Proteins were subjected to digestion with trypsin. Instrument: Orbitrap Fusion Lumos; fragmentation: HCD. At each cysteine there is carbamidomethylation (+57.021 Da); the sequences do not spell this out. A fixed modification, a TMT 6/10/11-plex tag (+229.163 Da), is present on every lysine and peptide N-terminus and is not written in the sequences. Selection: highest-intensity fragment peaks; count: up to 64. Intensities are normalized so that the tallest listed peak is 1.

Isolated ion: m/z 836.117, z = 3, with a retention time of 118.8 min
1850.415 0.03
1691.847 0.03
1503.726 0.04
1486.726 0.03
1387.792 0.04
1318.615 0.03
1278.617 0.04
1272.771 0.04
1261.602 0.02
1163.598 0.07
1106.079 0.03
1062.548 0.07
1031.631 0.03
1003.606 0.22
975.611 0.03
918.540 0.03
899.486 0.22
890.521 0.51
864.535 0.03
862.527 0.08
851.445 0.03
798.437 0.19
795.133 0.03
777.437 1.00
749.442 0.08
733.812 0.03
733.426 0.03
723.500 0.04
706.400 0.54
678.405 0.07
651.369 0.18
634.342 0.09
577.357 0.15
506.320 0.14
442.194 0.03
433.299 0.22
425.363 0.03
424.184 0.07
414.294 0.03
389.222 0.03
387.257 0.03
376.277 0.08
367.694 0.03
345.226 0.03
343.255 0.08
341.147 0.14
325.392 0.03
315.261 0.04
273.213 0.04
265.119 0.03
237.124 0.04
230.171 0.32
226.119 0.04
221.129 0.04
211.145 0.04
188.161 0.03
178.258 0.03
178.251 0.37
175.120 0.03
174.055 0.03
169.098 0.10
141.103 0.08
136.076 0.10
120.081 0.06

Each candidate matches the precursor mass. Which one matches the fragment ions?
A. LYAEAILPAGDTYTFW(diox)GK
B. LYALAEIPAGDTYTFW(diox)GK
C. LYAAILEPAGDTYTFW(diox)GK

Choice A, LYAEAILPAGDTYTFW(diox)GK. For the b and y ions, the match counts are 16 for A, 14 for B and 13 for C.

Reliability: 90%
Peak labels:
- b5+, 777.437
- b4+, 706.400
- b6+, 890.521
- cleaved tag, 230.171
- b7+, 1003.606
- y5+, 899.486
- y2+, 433.299
- y4+, 798.437
- y3+, 651.369
- b3+, 577.357
- int PAGD, 341.147
- b2+, 506.320
- int PA, 169.098
- Y immonium, 136.076
- y3-NH3+, 634.342
- b1+, 343.255
- int PA-CO, 141.103
- y1+, 376.277
- a5+, 749.442
- a6+, 862.527
- y6+, 1062.548
- a4+, 678.405
- y7+, 1163.598
- F immonium, 120.081
- int PAG, 226.119
- int TY-CO, 237.124
- int LP, 211.145
- a1+, 315.261
- y11+, 1503.726
- y8+, 1278.617
- int PAGDT, 442.194
- int TY, 265.119
- a7+, 975.611
- y9-NH3+, 1318.615
- y8-NH3+, 1261.602